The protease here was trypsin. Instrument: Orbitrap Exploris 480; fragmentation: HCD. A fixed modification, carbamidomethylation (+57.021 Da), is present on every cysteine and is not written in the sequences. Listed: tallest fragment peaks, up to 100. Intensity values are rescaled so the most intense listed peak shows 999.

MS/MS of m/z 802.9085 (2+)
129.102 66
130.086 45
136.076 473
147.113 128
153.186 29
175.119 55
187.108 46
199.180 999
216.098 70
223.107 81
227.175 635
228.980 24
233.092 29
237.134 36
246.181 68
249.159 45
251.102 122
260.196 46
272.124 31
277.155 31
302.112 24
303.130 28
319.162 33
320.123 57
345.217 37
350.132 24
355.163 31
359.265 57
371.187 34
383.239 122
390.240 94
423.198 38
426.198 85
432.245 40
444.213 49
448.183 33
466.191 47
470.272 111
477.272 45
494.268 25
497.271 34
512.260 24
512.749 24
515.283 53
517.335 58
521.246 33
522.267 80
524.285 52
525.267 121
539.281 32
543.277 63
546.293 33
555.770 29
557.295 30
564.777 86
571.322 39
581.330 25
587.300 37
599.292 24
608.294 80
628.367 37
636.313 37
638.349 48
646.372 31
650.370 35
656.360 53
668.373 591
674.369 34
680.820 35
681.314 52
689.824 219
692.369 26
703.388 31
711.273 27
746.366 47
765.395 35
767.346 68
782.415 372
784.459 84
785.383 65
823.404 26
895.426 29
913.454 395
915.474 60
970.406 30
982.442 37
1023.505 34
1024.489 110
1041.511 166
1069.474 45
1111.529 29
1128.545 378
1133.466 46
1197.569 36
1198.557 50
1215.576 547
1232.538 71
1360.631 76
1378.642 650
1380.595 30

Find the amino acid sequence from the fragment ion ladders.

The precursor sits at m/z 802.9085 with charge 2+, so the neutral mass is 1603.802 Da.

The y ions, taken from the C-terminus, build up from water plus a proton (19.018):
y1 147.113: +128.095 = K
y2 246.181: +99.068 = V
y3 383.239: +137.058 = H
y4 470.272: +87.033 = S
y5 571.322: +101.050 = T
y6 668.373: +97.051 = P
y7 782.415: +114.042 = N
y8 913.454: +131.039 = M
y9 1041.511: +128.057 = Q
y10 1128.545: +87.034 = S
y11 1215.576: +87.031 = S
y12 1378.642: +163.066 = Y
Difference between MH+ and the last y ion: 226.17 = possibly L/I + L/I

b ions read from the N-terminal end; the starting point is a proton (1.007):
b2 227.175: +226.168 = possibly L/I + L/I
b3 390.240: +163.065 = Y
b4 477.272: +87.032 = S
b? 823.404: +346.132 = a gap that this step does not resolve

Putting the steps together: (226.168 Da)YSSQMNPTSHVK. This is not a full sequence.

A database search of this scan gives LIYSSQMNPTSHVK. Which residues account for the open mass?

The gap of 226.168 is LI, calculated 226.168.
Its calculated mass is 1603.803 Da, and the precursor gives 1603.802.

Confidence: 99%
Assigned peaks: 129.10 is y1-H2O+ | 130.09 is y1-NH3+ | 136.08 is imm Y | 147.11 is y1+ | 199.18 is a2+ | 216.10 is int(SQ) | 223.11 is int(YS-CO) | 227.18 is b2+ | 233.09 is int(YS-H2O) | 237.13 is int(HV) | 246.18 is y2+ | 249.16 is int(IY-CO) | 251.10 is int(YS) | 277.16 is int(IY) | 303.13 is int(SSQ) | 383.24 is y3+ | 390.24 is b3+ | 423.20 is int(PTSH) | 466.19 is int(YSSQ) | 470.27 is y4+ | 477.27 is b4+ | 512.26 is y9-H2O++ | 512.75 is y9-NH3++ | 522.27 is int(PTSHV) | 546.29 is b5-H2O+ | 555.77 is y10-H2O++ | 564.78 is y10++ | 571.32 is y5+ | 599.29 is y11-H2O++ | 608.29 is y11++ | 668.37 is y6+ | 680.82 is y12-H2O++ | 681.31 is y12-NH3++ | 689.82 is y12++ | 746.37 is y13++ | 765.40 is y7-NH3+ | 782.42 is y7+ | 823.40 is b7+ | 913.45 is y8+ | 1023.51 is y9-H2O+ | 1024.49 is y9-NH3+ | 1041.51 is y9+ | 1111.53 is y10-NH3+ | 1128.55 is y10+ | 1197.57 is y11-H2O+ | 1198.56 is y11-NH3+ | 1215.58 is y11+ | 1360.63 is y12-H2O+ | 1378.64 is y12+